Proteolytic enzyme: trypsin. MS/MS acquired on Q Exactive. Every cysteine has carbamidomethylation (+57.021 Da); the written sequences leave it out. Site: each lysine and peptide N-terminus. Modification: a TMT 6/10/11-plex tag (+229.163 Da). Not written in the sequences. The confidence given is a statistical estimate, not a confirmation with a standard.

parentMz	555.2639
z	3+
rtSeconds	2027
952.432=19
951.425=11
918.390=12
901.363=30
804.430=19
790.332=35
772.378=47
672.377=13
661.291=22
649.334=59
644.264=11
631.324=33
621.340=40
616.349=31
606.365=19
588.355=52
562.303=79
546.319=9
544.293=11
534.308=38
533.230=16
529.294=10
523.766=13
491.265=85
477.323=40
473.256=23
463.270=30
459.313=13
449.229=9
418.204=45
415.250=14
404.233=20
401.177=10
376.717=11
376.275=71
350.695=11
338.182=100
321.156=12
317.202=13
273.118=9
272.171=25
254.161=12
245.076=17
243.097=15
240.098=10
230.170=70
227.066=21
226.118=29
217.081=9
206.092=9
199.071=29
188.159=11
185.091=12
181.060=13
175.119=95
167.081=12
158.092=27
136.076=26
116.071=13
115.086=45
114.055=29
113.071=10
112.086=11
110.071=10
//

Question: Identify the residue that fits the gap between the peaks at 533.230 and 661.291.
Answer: The peaks are 128.061 apart, matching glutamine (Q) with residue mass 128.059.

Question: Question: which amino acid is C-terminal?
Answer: The residue is arginine (R).

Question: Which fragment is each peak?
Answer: 175.119 = y1 +R, 418.204 = y3 +QD, 533.230 = y4 +D, 661.291 = y5 +Q, 790.332 = y6 +E, 918.390 = y7 +Q, 317.202 = b1 +S, 404.233 = b2 +S, 491.265 = b3 +S, 562.303 = b4 +A, 649.334 = b5 +S, 158.092 = y1-17, 273.118 = y2-17, 401.177 = y3-17, 644.264 = y5-17, 901.363 = y7-17, 473.256 = b3-18, 544.293 = b4-18, 631.324 = b5-18, 463.270 = a3, 534.308 = a4, 621.340 = a5, 112.086 = immonium R-17, 230.170 = cleaved tag

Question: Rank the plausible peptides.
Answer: SSSASPQEQDQDR (99%)

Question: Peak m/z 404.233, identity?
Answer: m/z 404.233, ion b2, the first 2 residues (SS), charge 1+.

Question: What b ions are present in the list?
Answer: b1, b2, b3, b4 and b5.